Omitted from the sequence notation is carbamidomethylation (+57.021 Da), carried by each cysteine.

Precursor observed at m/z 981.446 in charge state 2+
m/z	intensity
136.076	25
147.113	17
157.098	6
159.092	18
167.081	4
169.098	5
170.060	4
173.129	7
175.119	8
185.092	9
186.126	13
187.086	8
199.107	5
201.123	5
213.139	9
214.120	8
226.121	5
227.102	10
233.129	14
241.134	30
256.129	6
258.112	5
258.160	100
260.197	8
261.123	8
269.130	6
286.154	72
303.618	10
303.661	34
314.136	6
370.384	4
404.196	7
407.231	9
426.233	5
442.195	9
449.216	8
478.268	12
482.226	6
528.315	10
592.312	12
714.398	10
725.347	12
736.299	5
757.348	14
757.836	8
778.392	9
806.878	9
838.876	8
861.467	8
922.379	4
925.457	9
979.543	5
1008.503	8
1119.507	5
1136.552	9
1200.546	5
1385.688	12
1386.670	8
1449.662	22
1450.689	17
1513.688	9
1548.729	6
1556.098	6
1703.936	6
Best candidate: WVYPSEQM[Oxidation]FWNAM[Oxidation]LK
Estimated confidence: 99%
Formula: C92H128N20O24S2
Explained intensity: 60%
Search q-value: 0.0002
Protein's organism: Homo sapiens
Assignments: 136.076: immonium Y; 147.113: y1; 157.098: PS-CO internal; 159.092: immonium W; 167.081: PS-H2O internal; 185.092: PS internal; 233.129: YP-CO internal; 258.160: a2; 260.197: y2; 261.123: YP internal; 286.154: b2; 314.136: PSE internal; 407.231: y3; 442.195: PSEQ internal; 449.216: b3; 478.268: y4; 528.315: y5-CH4SO; 592.312: y5; 725.347: y12-CH4SO 2+; 736.299: PSEQM[Oxidation]F internal; 757.348: y12 2+; 778.392: y6; 806.878: y13-CH4SO 2+; 838.876: y13 2+; 861.467: y7-CH4SO; 925.457: y7; 1008.503: y8-CH4SO; 1136.552: y9-CH4SO; 1200.546: y9; 1513.688: y12

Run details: Species listed for the study: Caenorhabditis elegans and Homo sapiens. Digestion enzyme: trypsin. Instrument: Q Exactive HF; fragmentation: HCD.